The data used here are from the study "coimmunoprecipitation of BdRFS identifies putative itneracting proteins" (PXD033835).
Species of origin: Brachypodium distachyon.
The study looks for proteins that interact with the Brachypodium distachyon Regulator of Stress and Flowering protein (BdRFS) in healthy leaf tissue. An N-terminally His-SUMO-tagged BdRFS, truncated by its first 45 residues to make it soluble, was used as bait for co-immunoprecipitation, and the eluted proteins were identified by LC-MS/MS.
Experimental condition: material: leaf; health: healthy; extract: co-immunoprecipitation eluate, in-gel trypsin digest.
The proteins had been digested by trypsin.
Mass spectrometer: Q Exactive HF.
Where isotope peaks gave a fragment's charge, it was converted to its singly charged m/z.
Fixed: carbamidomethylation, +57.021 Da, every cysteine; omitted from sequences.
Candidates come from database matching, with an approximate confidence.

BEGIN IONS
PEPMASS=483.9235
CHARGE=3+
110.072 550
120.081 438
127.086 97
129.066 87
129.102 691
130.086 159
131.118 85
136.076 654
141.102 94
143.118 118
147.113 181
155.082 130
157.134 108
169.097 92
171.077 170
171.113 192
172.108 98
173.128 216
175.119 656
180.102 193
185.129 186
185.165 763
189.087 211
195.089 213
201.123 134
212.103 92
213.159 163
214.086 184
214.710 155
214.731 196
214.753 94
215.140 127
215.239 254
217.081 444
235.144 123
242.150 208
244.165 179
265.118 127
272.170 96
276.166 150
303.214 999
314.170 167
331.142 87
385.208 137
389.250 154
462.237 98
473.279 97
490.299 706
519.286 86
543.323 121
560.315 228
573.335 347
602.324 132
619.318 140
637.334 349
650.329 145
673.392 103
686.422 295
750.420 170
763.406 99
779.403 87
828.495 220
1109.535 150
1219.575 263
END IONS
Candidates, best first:
- VLQAM(+15.99)QLMTDKR, probability 90%
- VLQAMQLM(+15.99)TDKR, probability 10%
The site of the modification is ambiguous.
Modifications: oxidation on M5
Monoisotopic mass: 1448.7480 Da
Error: +0.5 ppm
Cleavages seen: 7 of 11
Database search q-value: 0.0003
Fragment annotation (best match): 175.119 y1, 185.165 a2, 213.159 b2, 303.214 y2, 519.286 y4, 650.329 y5, 763.406 y6, 1109.535 y9, 1219.575 y10-H2O